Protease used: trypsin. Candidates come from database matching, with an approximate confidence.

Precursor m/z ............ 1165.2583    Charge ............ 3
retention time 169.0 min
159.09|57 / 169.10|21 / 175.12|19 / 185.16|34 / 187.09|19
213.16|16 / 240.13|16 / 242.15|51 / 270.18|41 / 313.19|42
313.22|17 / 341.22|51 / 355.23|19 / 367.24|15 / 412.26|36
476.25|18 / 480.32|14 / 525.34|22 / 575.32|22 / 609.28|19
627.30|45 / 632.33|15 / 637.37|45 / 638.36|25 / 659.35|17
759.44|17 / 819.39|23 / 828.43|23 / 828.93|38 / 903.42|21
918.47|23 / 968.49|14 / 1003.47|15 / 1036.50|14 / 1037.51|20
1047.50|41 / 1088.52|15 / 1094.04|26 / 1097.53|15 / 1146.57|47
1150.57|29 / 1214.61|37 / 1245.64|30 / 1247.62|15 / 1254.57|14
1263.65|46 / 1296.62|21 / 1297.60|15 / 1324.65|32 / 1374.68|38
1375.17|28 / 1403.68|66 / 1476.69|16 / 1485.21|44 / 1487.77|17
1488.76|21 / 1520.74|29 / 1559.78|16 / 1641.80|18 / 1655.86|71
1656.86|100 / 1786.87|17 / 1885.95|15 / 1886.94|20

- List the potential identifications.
  1) VIGALAYGTGYGALN[Deamidated]WTEPALEVVEVC[Carbamidomethyl]RPC[Carbamidomethyl]VK: high, 85%
2) none of these: very low, 15%

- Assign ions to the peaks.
  Imm-W 159.09 | int PA 169.10 | a2 185.16 | b2 213.16 | int IGA 242.15 | b3 270.18 | int GALA 313.19 | a4 313.22 | b4 341.22 | int IGAL 355.23 | b6 525.34 | y6 819.39 | y14 2+ 828.43 | y14 2+ M+1 828.93 | y7 918.47 | y8 1047.50 | y18 2+ 1094.04 | y9 1146.57 | y19 2+ 1150.57 | y21 2+ 1214.61 | y10 1245.64 | y23 2+ 1324.65 | y11 1374.68 | y24 2+ 1375.17 | y25 2+ 1403.68 | y26-NH3 2+ 1476.69 | y26 2+ 1485.21 | y12 1487.77 | y12 M+1 1488.76 | y27 2+ 1520.74 | y14 1655.86 | y14 M+1 1656.86 | y16 1885.95

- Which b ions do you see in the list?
  b2, b3, b4 and b6.